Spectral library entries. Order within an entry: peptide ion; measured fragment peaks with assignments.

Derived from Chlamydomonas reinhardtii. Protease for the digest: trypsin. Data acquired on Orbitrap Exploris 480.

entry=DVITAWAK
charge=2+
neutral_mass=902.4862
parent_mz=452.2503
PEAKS
142.09, int 0.05 / 147.11, int 0.07 "y1" /
159.09, int 0.54 "imm(W)" / 170.06, int 0.32 /
175.12, int 0.10 / 185.10, int 0.09 /
185.17, int 0.04 / 187.11, int 1.00 "a2" /
215.10, int 0.24 "b2" / 215.14, int 0.05 "int IT" /
218.15, int 0.12 "y2" / 228.13, int 0.09 /
232.14, int 0.13 / 235.14, int 0.16 /
250.12, int 0.05 / 260.11, int 0.06 /
268.17, int 0.08 / 305.13, int 0.14 /
322.16, int 0.18 / 333.12, int 0.08 /
352.17, int 0.04 / 359.17, int 0.05 "int TAW" /
369.20, int 0.35 / 404.23, int 0.11 "y3" /
430.21, int 0.05 "int TAWA" / 444.26, int 0.04 /
446.24, int 0.13 / 446.74, int 0.11 /
455.25, int 0.05 / 468.27, int 0.24 /
475.27, int 0.10 "y4" / 560.25, int 0.05 /
576.31, int 0.36 "y5" / 581.35, int 0.24 /
687.36, int 0.17 / 689.40, int 0.42 "y6" /
710.40, int 0.23 / 781.43, int 0.50 /
892.46, int 0.11 / 909.49, int 0.20
Chance of being right: 0.99

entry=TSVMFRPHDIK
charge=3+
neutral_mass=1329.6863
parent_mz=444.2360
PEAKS
143.08, int 0.25 / 147.11, int 0.95 "y1" /
149.05, int 0.24 / 155.12, int 0.18 /
159.11, int 0.56 / 161.09, int 0.84 "a2" /
175.12, int 0.26 / 187.11, int 0.20 /
189.09, int 0.44 "b2" / 192.11, int 0.15 /
201.09, int 0.18 / 201.12, int 0.18 /
203.12, int 0.21 / 221.08, int 0.14 /
229.08, int 0.11 / 239.10, int 0.11 /
246.16, int 0.17 / 260.20, int 1.00 "y2" /
270.14, int 0.15 "b3-H2O" / 283.14, int 0.15 /
341.02, int 0.37 / 350.15, int 0.16 "int PHD" /
359.03, int 0.87 / 383.22, int 0.29 /
392.68, int 0.23 / 435.22, int 0.13 "int MFR" /
442.22, int 0.21 / 522.28, int 0.31 "y8^2+" /
571.81, int 0.35 "y9^2+" / 576.29, int 0.19 /
577.30, int 0.28 / 609.33, int 0.12 "y5" /
615.33, int 0.26 "y10^2+" / 653.32, int 0.52 /
724.36, int 0.13 / 784.36, int 0.90 /
883.43, int 0.64 / 912.51, int 0.25 "y7" /
970.46, int 0.37 / 1043.55, int 0.23 "y8"
Chance of being right: 0.99